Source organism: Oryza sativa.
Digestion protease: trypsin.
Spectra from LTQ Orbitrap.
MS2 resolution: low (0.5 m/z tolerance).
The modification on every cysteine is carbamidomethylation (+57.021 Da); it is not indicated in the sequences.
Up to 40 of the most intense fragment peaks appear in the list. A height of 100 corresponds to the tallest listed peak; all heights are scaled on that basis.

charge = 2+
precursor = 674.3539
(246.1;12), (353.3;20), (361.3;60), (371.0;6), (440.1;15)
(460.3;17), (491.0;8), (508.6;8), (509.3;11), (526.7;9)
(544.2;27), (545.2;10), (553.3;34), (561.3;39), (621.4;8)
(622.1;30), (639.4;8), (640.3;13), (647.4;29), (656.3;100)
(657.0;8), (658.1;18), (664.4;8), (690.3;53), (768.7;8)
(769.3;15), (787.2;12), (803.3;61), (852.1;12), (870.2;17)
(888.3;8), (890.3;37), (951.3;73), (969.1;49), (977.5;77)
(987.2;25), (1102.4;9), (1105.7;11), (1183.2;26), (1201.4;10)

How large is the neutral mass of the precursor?
1346.693 Da, the result of (m/z minus 1.00728) times 2.

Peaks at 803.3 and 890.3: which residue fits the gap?
Measured gap 87.0 versus residue mass 87.0: a match to serine (S).

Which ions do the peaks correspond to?
mz,ion
977.5,y9
803.3,y7
361.3,y3
690.3,y6
561.3,y5
890.3,y8
553.3,y10 2+
544.2,y5-NH3 or y10-H2O 2+
987.2,b9
353.3,b3-H2O
658.1,b6
460.3,y4
440.1,b4-H2O
769.3,b7-H2O
640.3,b6-H2O
246.1,y2
787.2,b7
1105.7,y10
1201.4,b11
1102.4,b10
888.3,b8
371.0,b3

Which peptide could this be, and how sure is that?
#1 ELQSSLETVDVK | 99%

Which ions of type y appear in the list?
y2, y3, y4, y5, y6, y7, y8, y9 and y10.